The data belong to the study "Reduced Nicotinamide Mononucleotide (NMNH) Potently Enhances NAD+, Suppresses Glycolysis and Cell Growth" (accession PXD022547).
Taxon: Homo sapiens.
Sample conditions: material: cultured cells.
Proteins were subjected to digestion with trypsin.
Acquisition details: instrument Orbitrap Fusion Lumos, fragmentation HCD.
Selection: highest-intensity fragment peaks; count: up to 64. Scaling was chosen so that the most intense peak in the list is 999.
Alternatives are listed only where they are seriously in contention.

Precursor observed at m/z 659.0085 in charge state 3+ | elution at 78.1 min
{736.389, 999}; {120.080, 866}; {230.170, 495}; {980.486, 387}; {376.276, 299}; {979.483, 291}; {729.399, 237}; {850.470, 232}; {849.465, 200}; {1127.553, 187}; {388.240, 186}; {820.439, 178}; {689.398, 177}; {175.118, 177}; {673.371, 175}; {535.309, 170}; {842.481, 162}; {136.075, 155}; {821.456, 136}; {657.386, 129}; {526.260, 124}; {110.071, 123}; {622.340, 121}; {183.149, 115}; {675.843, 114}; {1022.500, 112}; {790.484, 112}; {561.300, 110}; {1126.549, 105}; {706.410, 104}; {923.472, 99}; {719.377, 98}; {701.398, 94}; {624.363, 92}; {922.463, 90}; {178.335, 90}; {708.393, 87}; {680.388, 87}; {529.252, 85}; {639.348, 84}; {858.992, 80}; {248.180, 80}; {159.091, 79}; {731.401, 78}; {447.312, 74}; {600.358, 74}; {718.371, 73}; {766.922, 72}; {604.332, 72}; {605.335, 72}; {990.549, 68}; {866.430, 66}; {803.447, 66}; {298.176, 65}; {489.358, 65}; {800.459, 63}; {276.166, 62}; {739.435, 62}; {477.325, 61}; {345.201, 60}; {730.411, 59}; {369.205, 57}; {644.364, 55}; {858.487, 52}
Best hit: [+229.1629]-SAFSNLFGGEPLSYTR 99%
Formula: C87[13C]4H136N21[15N]O27
Monoisotopic mass: 1974.0050 Da
Error: -0.7 ppm
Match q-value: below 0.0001
From protein: Transferrin receptor protein 1 (TFRC, P02786)
Species: Homo sapiens
Precursor neutral mass: 1974.004 Da
Residues whose order the peaks leave open: S1-A2, G9-P11, S13-Y14
Peak assignments:
| m/z | ion |
|---|---|
| 120.080 | imm F |
| 136.075 | imm Y |
| 175.118 | y1 |
| 230.170 | whole tag |
| 276.166 | y2 |
| 298.176 | internal PLS |
| 388.240 | b2 |
| 526.260 | y4 |
| 535.309 | b3 |
| 604.332 | b4-H2O |
| 622.340 | b4 |
| 639.348 | y5 |
| 718.371 | b5-H2O |
| 719.377 | y6-NH3 |
| 736.389 | b5 |
| 849.465 | b6 |
| 922.463 | y8 |
| 923.472 | y8 iso1 |
| 979.483 | y9 |
| 1126.549 | y10 |